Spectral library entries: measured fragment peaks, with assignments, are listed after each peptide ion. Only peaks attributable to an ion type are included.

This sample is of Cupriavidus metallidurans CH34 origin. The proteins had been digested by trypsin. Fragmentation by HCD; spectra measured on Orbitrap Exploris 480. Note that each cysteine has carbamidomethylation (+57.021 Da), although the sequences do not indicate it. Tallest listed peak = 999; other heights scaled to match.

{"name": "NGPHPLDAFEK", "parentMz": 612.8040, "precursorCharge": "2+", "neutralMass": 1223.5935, "masses": [129.102, 130.086, 147.113, 207.124, 235.119, 258.145, 276.155, 378.187, 389.158, 406.181, 494.260, 604.292, 609.288, 802.386, 819.421, 932.434, 949.445], "heights": [682, 510, 648, 323, 280, 342, 198, 126, 175, 292, 168, 153, 132, 384, 999, 150, 298], "assignment": ["y(1)-18", "y(1)-17", "y(1)", "internal PH-28", "internal PH", "y(2)-18", "y(2)", "a(4)", "b(4)-17", "b(4)", "y(4)", "parent-17(2+)", "y(5)", "b(8)", "y(7)", "b(9)-17", "b(9)"]}
Confidence: 0.99

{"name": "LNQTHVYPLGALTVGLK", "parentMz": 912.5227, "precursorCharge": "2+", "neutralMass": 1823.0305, "masses": [201.123, 209.141, 228.134, 237.134, 243.109, 260.196, 317.217, 416.287, 517.336, 566.306, 576.290, 594.301, 597.816, 665.374, 684.403, 693.369, 758.475, 856.431, 968.615, 1066.572, 1131.677, 1194.620, 1230.750, 1367.795], "heights": [201, 140, 169, 126, 122, 232, 423, 278, 253, 300, 179, 417, 194, 232, 158, 658, 173, 404, 999, 167, 962, 203, 314, 227], "assignment": ["internal TV", "internal HV-28", "b(2)", "internal HV", "internal NQ", "y(2)", "y(3)", "y(4)", "y(5)", "a(5)", "b(5)-18", "b(5)", "b(11)(2+)", "a(6)", "y(13)(2+)", "b(6)", "y(8)", "b(7)", "y(10)", "b(9)", "y(11)", "b(11)", "y(12)", "y(13)"]}
Confidence: 0.99

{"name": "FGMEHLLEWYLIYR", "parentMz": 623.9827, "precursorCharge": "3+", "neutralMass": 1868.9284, "masses": [159.091, 175.119, 251.149, 321.156, 338.181, 451.266, 564.350, 602.242, 715.316, 727.413, 957.459], "heights": [873, 771, 199, 152, 270, 506, 999, 162, 347, 556, 277], "assignment": ["imm. W", "y(1)", "internal HL", "y(2)-17", "y(2)", "y(3)", "y(4)", "b(5)", "b(6)", "y(5)", "b(8)"]}
Confidence: 0.99

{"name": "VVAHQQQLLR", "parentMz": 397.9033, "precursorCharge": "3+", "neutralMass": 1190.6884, "masses": [171.149, 175.119, 199.143, 288.203, 308.168, 337.161, 401.286, 453.254, 461.764, 546.820, 768.438, 785.461], "heights": [680, 999, 199, 135, 129, 193, 151, 239, 772, 139, 287, 988], "assignment": ["a(2)", "y(1)", "b(2)", "y(2)", "internal VAH", "internal AHQ", "y(3)", "y(7)-17(2+)", "y(7)(2+)", "y(9)(2+)", "y(6)-17", "y(6)"]}
Confidence: 0.99

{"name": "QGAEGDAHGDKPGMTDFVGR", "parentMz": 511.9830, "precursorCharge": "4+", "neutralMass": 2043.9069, "masses": [169.060, 175.119, 201.087, 209.104, 232.140, 331.208, 472.892, 478.277, 496.574, 496.906, 507.729, 540.204, 553.922, 593.305, 611.243, 640.310, 694.352, 708.832, 825.385, 882.416, 979.465], "heights": [387, 744, 266, 319, 324, 407, 562, 947, 277, 298, 258, 635, 288, 646, 302, 976, 941, 482, 268, 463, 999], "assignment": ["b(2)-17", "y(1)", "internal AE", "internal AH", "y(2)", "y(3)", "y(13)(3+)", "y(4)", "y(14)(3+)", "y(14)(3+) iso1", "parent-17(4+)", "b(6)-18", "y(16)(3+)", "y(5)", "b(7)-18", "y(12)(2+)", "y(6)", "y(13)(2+)", "y(7)", "y(8)", "y(9)"]}
Confidence: 0.99

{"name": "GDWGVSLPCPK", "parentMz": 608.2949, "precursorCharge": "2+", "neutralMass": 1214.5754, "masses": [129.102, 147.113, 159.091, 244.165, 416.159, 501.248, 614.325, 701.366, 800.439, 857.453], "heights": [211, 89, 999, 371, 109, 571, 95, 336, 111, 292], "assignment": ["y(1)-18", "y(1)", "imm. W", "y(2)", "b(4)", "y(4)", "y(5)", "y(6)", "y(7)", "y(8)"]}
Confidence: 0.99